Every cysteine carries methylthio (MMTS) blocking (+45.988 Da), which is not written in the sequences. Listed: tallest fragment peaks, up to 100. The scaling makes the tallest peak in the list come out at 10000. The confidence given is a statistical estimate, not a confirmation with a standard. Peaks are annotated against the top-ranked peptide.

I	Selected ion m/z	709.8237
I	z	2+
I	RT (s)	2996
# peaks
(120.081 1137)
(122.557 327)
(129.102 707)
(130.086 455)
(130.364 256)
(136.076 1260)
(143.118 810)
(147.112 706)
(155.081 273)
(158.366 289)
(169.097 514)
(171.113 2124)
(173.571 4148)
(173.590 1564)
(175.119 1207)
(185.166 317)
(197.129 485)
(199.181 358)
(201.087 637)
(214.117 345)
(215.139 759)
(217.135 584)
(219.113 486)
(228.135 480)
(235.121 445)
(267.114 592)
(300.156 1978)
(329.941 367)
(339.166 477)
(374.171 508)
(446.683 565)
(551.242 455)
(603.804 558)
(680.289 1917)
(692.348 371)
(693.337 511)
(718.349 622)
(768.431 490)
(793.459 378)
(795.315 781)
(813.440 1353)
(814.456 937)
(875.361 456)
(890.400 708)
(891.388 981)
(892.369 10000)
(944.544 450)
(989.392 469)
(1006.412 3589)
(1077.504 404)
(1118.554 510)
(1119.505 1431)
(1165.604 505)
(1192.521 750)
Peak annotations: 175.119 -> y1, 551.242 -> y4, 680.289 -> y5, 795.315 -> y6, 892.369 -> y7, 446.683 -> y7^2+, 1006.412 -> y8, 1119.505 -> y9, 171.113 -> b2, 300.156 -> b3, 989.392 -> y8-17, 143.118 -> a2, 201.087 -> internal-AE, 228.135 -> internal-LN
Peptide matches: {"VAELNPDENCIR": 0.99}
Theoretical neutral mass: 1417.6330 Da; Mass error: -0.1 ppm; Protein match: Sulfide:quinone oxidoreductase, mitochondrial (Sqor, Q9R112); Protein positions: 118-129; Organism: Mus musculus; Order not fixed by the main ion series: V1-A2, N9-I11

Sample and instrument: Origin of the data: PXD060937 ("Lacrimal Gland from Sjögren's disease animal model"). The sample derives from Mus musculus. Sample details: material: lacrimal gland; strain: NOR/LtJ (NOD-derived); health: Sjögren's disease model (dry eye); time: 38 weeks of age; extract: urea lysate, S-Trap tryptic digest. Protein digestion was performed with trypsin. For these measurements the instrument was Orbitrap Fusion ETD and fragmentation was done by HCD.